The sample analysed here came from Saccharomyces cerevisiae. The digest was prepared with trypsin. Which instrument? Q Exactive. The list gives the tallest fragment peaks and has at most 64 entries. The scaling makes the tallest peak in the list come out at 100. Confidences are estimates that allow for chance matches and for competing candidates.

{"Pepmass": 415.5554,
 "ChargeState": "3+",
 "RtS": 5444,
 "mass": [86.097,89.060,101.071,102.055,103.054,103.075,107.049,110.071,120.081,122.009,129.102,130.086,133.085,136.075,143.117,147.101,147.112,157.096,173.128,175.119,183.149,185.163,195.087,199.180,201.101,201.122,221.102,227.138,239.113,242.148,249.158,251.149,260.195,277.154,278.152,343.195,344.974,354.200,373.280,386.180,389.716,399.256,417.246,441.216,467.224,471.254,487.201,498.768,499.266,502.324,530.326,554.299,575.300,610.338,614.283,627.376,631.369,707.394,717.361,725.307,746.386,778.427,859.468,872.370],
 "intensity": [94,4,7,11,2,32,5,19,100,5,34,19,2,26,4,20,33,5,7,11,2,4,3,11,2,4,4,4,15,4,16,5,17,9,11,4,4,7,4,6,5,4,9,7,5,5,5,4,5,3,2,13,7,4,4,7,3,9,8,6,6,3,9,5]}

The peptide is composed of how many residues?
The peptide is 10 residues long.

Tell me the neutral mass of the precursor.
Neutral mass = 3 × (m/z − 1.00728) = 1243.644 Da.

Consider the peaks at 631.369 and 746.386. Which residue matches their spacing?
Gap of 115.017 observed, consistent with residue mass 115.027 for aspartate (D).

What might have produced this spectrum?
FTHLDEEILK (0.99)

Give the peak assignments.
y1 = 147.112 | y2 = 260.195 | y3 = 373.280 | y4 = 502.324 | y5 = 631.369 | y6 = 746.386 | y7 = 859.468 | y8++ = 498.768 | b3 = 386.180 | b4 = 499.266 | b5 = 614.283 | b7 = 872.370 | y1-H2O = 129.102 | y1-NH3 = 130.086 | b6-H2O = 725.307 | TH-H2O internal = 221.102 | TH internal = 239.113 | HL internal = 251.149 | THLD internal = 467.224 | LDEE internal = 487.201 | L/I immonium = 86.097 | E immonium = 102.055 | H immonium = 110.071 | F immonium = 120.081